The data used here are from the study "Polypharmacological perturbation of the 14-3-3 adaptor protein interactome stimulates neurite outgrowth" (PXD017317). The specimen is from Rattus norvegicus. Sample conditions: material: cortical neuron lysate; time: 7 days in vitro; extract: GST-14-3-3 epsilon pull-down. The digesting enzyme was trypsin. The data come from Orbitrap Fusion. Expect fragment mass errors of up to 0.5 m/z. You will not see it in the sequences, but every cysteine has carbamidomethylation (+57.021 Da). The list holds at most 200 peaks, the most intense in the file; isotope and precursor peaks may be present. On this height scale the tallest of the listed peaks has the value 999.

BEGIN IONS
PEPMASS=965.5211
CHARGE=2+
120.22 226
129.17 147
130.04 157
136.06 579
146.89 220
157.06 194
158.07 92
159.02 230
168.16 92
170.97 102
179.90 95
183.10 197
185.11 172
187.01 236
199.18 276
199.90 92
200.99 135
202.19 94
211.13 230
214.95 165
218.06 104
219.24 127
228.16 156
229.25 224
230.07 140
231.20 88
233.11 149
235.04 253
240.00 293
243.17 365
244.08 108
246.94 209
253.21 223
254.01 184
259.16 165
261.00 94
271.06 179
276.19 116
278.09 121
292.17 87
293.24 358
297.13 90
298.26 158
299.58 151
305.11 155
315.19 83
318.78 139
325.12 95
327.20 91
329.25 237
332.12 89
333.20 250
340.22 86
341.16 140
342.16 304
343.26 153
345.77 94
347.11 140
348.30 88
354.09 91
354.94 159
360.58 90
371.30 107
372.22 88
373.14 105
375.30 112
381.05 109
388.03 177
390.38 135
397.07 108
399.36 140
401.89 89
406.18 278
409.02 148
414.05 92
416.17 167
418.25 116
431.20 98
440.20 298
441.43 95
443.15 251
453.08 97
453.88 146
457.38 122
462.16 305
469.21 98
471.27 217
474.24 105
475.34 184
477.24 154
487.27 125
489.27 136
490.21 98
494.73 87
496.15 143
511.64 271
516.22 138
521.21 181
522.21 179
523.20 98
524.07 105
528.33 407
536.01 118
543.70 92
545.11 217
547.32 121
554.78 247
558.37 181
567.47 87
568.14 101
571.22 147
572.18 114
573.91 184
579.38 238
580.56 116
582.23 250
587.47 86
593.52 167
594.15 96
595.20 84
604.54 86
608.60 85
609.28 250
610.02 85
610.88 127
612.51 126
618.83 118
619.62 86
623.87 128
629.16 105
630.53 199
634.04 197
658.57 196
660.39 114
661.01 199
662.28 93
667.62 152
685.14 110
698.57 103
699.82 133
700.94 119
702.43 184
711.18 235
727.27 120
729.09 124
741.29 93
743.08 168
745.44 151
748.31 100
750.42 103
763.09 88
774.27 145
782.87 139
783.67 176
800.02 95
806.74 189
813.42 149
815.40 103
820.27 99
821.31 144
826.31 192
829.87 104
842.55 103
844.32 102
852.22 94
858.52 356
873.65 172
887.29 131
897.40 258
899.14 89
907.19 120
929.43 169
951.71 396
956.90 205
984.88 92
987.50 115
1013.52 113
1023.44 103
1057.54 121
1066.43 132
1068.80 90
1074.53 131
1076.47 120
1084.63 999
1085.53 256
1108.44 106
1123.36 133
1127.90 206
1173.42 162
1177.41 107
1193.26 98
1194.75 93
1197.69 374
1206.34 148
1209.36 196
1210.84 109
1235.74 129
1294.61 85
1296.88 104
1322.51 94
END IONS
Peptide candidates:
  EVLEYVIPELSIPCLR | high
Molecular formula: C88H144N20O26S | Calculated monoisotopic mass: 1929.0281 Da | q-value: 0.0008 | Measured neutral mass: 1929.028 Da | Order not shown by the fragments: E1-V2, S11-R16
Marked peaks: [(745.44, "y6"), (858.52, "y7"), (987.50, "y8"), (1084.63, "y9"), (1197.69, "y10"), (1296.88, "y11"), (229.25, "b2"), (342.16, "b3"), (471.27, "b4"), (528.33, "y4-NH3"), (211.13, "b2-H2O"), (136.06, "imm Y"), (1085.53, "y9 13C")]